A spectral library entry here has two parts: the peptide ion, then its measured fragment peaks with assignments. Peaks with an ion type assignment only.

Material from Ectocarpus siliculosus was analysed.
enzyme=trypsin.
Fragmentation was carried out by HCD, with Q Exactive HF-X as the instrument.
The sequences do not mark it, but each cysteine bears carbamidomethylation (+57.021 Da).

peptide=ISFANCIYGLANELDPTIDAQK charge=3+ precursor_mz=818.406
171.113 67 internal GL
186.087 79 internal AN
201.123 87 b2
244.092 132 internal NE
315.131 86 internal ANE
330.183 70 b3-18
346.208 112 y3
386.714 195 y7^2
427.219 104 internal LDPT
461.235 211 y4
533.272 139 b5
574.320 100 y5
675.362 83 y6
754.412 65 y7-18
772.419 999 y7
806.386 72 b7
887.446 505 y8
1000.528 283 y9
1026.469 153 b9
1129.574 76 y10
1243.611 112 y11
How sure: confident, 99%

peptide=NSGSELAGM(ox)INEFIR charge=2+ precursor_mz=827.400
120.081 459 imm F
174.088 189 a2
175.119 999 y1
202.083 672 b2
244.094 141 internal NE
259.104 214 b3
288.203 142 y2
328.122 142 b4-18
346.136 193 b4
435.274 181 y3
457.166 288 b5-18
571.230 149 b6-17
678.359 384 y5
791.446 254 y6
931.503 650 y8-64
995.498 897 y8
1002.537 615 y9-64
1066.536 791 y9
1115.625 246 y10-64
1179.624 329 y10
How sure: confident, 99%

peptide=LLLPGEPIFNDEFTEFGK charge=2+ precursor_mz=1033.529
155.082 336 internal PG
183.149 198 internal LP-28
199.181 482 a2
204.135 254 y2
211.144 151 internal LP
227.176 919 b2
262.119 109 internal FN
284.125 999 internal PGE
351.204 247 y3
397.210 283 internal LPGE
480.251 121 y4
494.261 158 internal PGEPI
581.297 131 y5
623.382 99 b6
722.344 374 y12^2
728.364 150 y6
855.394 116 y15-17^2
857.401 174 y7
863.902 786 y15^2
920.447 164 y16^2
972.429 146 y8
1086.471 269 y9
1233.544 377 y10
1346.630 111 y11
1443.683 990 y12
1629.736 125 y14
1726.802 432 y15
How sure: confident, 99%

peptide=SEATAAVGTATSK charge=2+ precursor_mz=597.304
84.081 97 imm K-17
129.103 246 y1-18
131.082 92 internal GT-28
145.097 87 internal AT-28
147.113 127 y1
159.076 85 internal GT
173.092 184 internal AT
189.087 543 a2
217.082 999 b2
226.119 88 internal ATA-18
234.146 104 y2
244.129 81 internal ATA
270.108 83 b3-18
288.119 297 b3
315.165 61 internal ATAA
335.193 112 y3
371.157 148 b4-18
389.169 93 b4
406.230 73 y4
442.193 139 b5-18
480.264 108 y11-18^2
507.279 85 y5
513.232 112 b6-18
564.299 497 y6
663.368 330 y7
734.405 466 y8
805.442 381 y9
906.487 277 y10
977.528 289 y11
How sure: confident, 99%

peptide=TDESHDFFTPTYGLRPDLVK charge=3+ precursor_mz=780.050
217.082 442 b2
246.181 301 y2
253.093 213 internal HD
359.265 404 y3
542.220 307 a5
570.213 267 b5
629.862 999 y11^2
665.011 219 y17^3
680.388 298 y12^2
685.241 742 b6
753.916 217 y13^2
774.050 314 prec-18^3
827.454 328 y14^2
832.308 625 b7
884.965 494 y15^2
897.557 447 y8
953.506 215 y16^2
979.372 577 b8
990.442 915 b17^2
1046.985 667 b18^2
1060.619 426 y9
1062.411 420 b9-18
1080.424 513 b9
1096.520 461 b19^2
1161.669 259 y10
1258.719 883 y11
How sure: confident, 99%